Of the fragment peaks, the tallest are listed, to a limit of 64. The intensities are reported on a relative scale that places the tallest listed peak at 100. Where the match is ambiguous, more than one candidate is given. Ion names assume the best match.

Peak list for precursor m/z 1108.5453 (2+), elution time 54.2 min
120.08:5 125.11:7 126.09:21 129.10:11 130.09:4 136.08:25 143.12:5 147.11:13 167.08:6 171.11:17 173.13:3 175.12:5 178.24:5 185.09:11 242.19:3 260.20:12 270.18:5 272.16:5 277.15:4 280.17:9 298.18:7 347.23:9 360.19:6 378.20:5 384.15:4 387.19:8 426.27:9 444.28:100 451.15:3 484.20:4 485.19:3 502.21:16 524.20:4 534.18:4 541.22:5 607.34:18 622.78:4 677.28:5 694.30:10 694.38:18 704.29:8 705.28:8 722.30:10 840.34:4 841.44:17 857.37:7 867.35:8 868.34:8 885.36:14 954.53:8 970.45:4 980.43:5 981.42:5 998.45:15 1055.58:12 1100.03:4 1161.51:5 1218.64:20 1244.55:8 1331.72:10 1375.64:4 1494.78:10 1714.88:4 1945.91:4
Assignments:
- y1, 147.11
- y2, 260.20
- y3, 347.23
- y4, 444.28
- y5, 607.34
- y6, 694.38
- y7, 841.44
- y8, 954.53
- y9, 1055.58
- y10, 1218.64
- y11, 1331.72
- y12, 1494.78
- y14, 1714.88
- b1, 171.11
- b2, 272.16
- b3, 387.19
- b4, 502.21
- b6, 722.30
- b7, 885.36
- b8, 998.45
- b9, 1161.51
- b11, 1375.64
- y1-18, 129.10
- y1-17, 130.09
- y2-18, 242.19
- y4-18, 426.27
- b4-18, 484.20
- b4-17, 485.19
- b5-18, 541.22
- b6-18, 704.29
- b6-17, 705.28
- b7-18, 867.35
- b7-17, 868.34
- b8-18, 980.43
- b8-17, 981.42
- b10-18, 1244.55
- b10-18^2, 622.78
- a1, 143.12
- a6, 694.30
- a7, 857.37
- a8, 970.45
- precursor-17^2, 1100.03
- int. PS-18, 167.08
- int. PS, 185.09
- int. YI, 277.15
- int. PSI-18, 280.17
- int. PSI, 298.18
- int. IYT-18, 360.19
- int. IYT, 378.20
- int. GYY, 384.15
- int. DDGY, 451.15
- imm. F, 120.08
- imm. Y, 136.08
Interpretation: (ac)-KTDDGYYIYTLFSYPSIK
Certainty: fairly high
PTMs: acetylation on the N-terminus; Matched intensity: 89%; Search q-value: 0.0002; Protein's organism: Prevotella intermedia; Precursor neutral mass: 2215.076 Da; Order not shown by the fragments: G5-Y6

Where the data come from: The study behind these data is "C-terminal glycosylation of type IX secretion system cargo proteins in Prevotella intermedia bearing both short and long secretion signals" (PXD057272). Species: Prevotella intermedia ATCC 25611 = DSM 20706. Experimental condition: strain: ATCC 25611; medium: brain-heart infusion and tryptic soy broth with hemin, vitamin K and cysteine; time: 24 h growth. enzyme=trypsin. Mass spectrometer used: Orbitrap Fusion Lumos.